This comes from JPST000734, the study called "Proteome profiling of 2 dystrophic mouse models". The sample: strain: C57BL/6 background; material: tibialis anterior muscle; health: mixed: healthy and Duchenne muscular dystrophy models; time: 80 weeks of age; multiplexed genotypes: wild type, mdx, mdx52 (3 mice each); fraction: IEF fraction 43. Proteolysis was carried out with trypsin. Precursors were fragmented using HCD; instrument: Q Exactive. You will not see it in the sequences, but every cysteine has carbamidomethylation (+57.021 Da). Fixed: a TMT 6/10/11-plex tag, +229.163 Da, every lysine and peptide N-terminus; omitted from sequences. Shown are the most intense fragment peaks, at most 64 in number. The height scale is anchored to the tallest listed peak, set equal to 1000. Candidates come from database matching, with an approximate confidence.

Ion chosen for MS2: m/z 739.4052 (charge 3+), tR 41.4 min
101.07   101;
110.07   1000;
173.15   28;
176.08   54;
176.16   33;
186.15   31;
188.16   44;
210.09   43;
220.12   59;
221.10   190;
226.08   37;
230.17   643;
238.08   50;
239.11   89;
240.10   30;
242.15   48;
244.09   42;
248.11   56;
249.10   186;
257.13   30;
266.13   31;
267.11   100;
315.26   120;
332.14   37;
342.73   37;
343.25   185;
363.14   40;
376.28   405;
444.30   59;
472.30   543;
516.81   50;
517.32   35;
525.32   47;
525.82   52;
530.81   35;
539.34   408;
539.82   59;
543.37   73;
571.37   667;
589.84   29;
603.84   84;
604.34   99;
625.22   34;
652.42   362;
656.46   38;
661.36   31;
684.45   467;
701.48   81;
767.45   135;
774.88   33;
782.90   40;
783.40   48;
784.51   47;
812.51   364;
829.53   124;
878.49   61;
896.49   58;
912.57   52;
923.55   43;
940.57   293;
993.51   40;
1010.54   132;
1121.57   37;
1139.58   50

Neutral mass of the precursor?
The expression (m/z − 1.00728) × 3 evaluates to 2215.194 Da.

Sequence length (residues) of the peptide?
14 residues.

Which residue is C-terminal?
Lysine (K).

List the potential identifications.
- IEVLQQHENEDIYK - 99%

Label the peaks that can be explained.
m/z 376.28: y1
m/z 539.34: y2
m/z 652.42: y3
m/z 767.45: y4
m/z 896.49: y5
m/z 1010.54: y6
m/z 1139.58: y7
m/z 343.25: b1
m/z 472.30: b2
m/z 571.37: b3
m/z 684.45: b4
m/z 812.51: b5
m/z 940.57: b6
m/z 603.84: b8^2+
m/z 782.90: b11^2+
m/z 878.49: y5-18
m/z 993.51: y6-17
m/z 1121.57: y7-18
m/z 923.55: b6-17
m/z 530.81: b7-17^2+
m/z 315.26: a1
m/z 444.30: a2
m/z 543.37: a3
m/z 656.46: a4
m/z 784.51: a5
m/z 912.57: a6
m/z 226.08: int. EN-18
m/z 239.11: int. HE-28
m/z 242.15: int. LQ
m/z 244.09: int. EN
m/z 249.10: int. HE-18
m/z 257.13: int. QQ
m/z 266.13: int. QH
m/z 267.11: int. HE
m/z 101.07: immonium Q
m/z 110.07: immonium H
m/z 230.17: intact tag
m/z 604.34: b8^2+ isotope
m/z 783.40: b11^2+ isotope

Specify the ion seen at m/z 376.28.
That peak, m/z 376.28, is y1: the last residue (K), charge 1+.

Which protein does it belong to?
Importin subunit alpha-4 (Kpna3, O35344), residues 462 to 475.

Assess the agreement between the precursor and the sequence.
theoretical_mz=739.4036; error=+2.1 ppm.

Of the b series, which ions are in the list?
b1, b2, b3, b4, b5, b6, b8 and b11.